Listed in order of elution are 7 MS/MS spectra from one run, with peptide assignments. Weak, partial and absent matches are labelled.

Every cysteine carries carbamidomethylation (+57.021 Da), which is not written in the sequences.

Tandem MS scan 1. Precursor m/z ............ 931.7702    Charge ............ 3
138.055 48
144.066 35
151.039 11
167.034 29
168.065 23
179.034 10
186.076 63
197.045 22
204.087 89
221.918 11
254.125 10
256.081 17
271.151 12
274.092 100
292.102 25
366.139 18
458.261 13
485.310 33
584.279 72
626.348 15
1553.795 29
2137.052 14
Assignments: no assignments
Possible identities: unidentified

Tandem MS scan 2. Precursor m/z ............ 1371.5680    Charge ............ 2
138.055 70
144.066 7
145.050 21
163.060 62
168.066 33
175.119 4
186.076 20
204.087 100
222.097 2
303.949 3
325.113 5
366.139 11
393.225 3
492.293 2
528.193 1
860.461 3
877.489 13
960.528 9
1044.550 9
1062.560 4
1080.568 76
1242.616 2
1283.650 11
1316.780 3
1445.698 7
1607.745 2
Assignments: 138.055 HexNAc fragment | 144.066 HexNAc fragment | 168.066 HexNAc-2H2O | 175.119 y1 | 186.076 HexNAc-H2O | 204.087 HexNAc | 366.139 HexHexNAc | 393.225 y3 | 492.293 y4 | 528.193 Hex2HexNAc | 877.489 Y0 | 1080.568 Y1 | 1283.650 Y2 | 1445.698 Y3 | 1607.745 Y4
Possible identities: {"N(+1864.63)GTLVAFR": "90%"}
Chemical formula: C109H180N14O66; Calculated mass: 2741.1159 Da; Protein match: SMB domain-containing protein (F6VTD3)

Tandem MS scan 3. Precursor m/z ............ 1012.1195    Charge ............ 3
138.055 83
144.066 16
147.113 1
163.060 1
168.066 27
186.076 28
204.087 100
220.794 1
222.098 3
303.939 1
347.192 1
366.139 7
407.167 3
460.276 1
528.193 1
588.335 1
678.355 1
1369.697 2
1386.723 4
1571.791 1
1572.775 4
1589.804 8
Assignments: 138.055 HexNAc fragment | 144.066 HexNAc fragment | 147.113 y1 | 168.066 HexNAc-2H2O | 186.076 HexNAc-H2O | 204.087 HexNAc | 347.192 y3 | 366.139 HexHexNAc | 460.276 y4 | 528.193 Hex2HexNAc | 588.335 y5 | 1386.723 Y0 | 1589.804 Y1
Possible identities: {"QELNNSLQLAEK plus an N-glycan near 1648 Da; its composition is open": "90%"}

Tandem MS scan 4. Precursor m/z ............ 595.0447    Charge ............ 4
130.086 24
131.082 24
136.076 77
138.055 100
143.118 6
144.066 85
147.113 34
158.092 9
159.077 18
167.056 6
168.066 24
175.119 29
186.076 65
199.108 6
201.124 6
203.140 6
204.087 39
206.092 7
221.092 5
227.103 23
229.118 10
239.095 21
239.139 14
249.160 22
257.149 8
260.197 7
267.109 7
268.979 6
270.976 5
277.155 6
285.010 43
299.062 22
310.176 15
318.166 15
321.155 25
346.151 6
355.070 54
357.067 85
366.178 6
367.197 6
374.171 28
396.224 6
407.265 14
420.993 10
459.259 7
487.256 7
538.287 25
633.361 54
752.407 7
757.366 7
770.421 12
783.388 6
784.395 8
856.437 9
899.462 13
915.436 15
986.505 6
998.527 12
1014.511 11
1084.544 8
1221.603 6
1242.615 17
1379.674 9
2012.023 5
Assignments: 130.086 y1-NH3 | 131.082 a2 | 138.055 HexNAc fragment | 144.066 HexNAc fragment | 147.113 y1 | 159.077 b2 | 168.066 HexNAc-2H2O | 186.076 HexNAc-H2O | 199.108 internal PT | 201.124 internal VE-CO | 204.087 HexNAc | 227.103 internal PE | 229.118 internal VE | 260.197 y2 | 267.109 internal EH | 366.178 internal VEH | 374.171 internal PEF | 407.265 y3 | 487.256 internal PEFL | 633.361 y5 | 752.407 y6-H2O | 770.421 y6 | 784.395 b8 | 899.462 y7 | 915.436 b9 | 986.505 a10 | 998.527 y8 | 1014.511 b10 | 1242.615 b12 | 1379.674 b13 | 2012.023 Y0
Possible identities: {"ASPTRPSSMVVEHPEFLK, carrying O-linked sugar of composition HexNAc1Hex1 (+365.132 Da) at an undetermined site": "90%"}

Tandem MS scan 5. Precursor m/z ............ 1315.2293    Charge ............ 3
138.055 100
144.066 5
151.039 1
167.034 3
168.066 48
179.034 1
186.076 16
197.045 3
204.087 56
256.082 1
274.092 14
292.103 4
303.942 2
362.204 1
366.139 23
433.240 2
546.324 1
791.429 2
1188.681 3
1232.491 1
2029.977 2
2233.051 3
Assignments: 138.055 HexNAc fragment | 144.066 HexNAc fragment | 168.066 HexNAc-2H2O | 186.076 HexNAc-H2O | 204.087 HexNAc | 274.092 NeuAc-H2O | 292.103 NeuAc | 362.204 y3 | 366.139 HexHexNAc | 433.240 y4 | 546.324 y5 | 791.429 y8 | 2029.977 Y0 | 2233.051 Y1
Possible identities: {"VKDFN(+1913.68)CTTSSVSSALANTK": "90%"}
Chemical formula: C157H259N29O85S; Calculated mass: 3942.6556 Da; Protein match: Histidine-rich glycoprotein (hrg, A0A915VF08)

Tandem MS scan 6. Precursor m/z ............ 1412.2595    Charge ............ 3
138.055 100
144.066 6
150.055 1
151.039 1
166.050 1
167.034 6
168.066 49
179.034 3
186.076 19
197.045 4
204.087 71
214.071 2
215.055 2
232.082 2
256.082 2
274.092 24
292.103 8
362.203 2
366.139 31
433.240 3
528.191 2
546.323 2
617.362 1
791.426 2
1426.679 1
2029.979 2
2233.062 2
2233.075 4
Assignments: 138.055 HexNAc fragment | 144.066 HexNAc fragment | 168.066 HexNAc-2H2O | 186.076 HexNAc-H2O | 204.087 HexNAc | 274.092 NeuAc-H2O | 292.103 NeuAc | 362.203 y3 | 366.139 HexHexNAc | 433.240 y4 | 528.191 Hex2HexNAc | 546.323 y5 | 617.362 y6 | 791.426 y8 | 1426.679 y14 | 2029.979 Y0 | 2233.062 Y1
Possible identities: {"VKDFN(+2204.77)CTTSSVSSALANTK": "90%"}
Chemical formula: C168H276N30O93S; Calculated mass: 4233.7511 Da; Protein match: Histidine-rich glycoprotein (hrg, A0A915VF08)

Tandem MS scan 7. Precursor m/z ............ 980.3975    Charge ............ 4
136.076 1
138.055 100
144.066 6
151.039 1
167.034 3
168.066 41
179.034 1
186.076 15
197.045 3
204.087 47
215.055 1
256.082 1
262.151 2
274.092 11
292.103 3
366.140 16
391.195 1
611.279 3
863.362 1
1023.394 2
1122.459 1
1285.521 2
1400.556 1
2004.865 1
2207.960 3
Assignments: 136.076 Imm-Y | 138.055 HexNAc fragment | 144.066 HexNAc fragment | 168.066 HexNAc-2H2O | 186.076 HexNAc-H2O | 204.087 HexNAc | 262.151 y2 | 274.092 NeuAc-H2O | 292.103 NeuAc | 366.140 HexHexNAc | 391.195 b3 | 611.279 y5 | 863.362 y7 | 1023.394 y8 | 1122.459 y9 | 1285.521 y10 | 1400.556 y11 | 2004.865 Y0 | 2207.960 Y1
Possible identities: {"LN(+1913.68)YTLDYVCHDGYESR": "90%"}
Chemical formula: C160H244N28O83S; Calculated mass: 3917.5454 Da; Protein match: Complement factor H (CFH, F7E3H8)

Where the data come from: This sample is of Equus caballus origin. Sample details: material: synovial fluid; health: osteochondrosis; extract: ProteoMiner low-abundance protein enrichment, on-bead tryptic digest. Digestion was done with trypsin. The mass spectrometer was Q Exactive.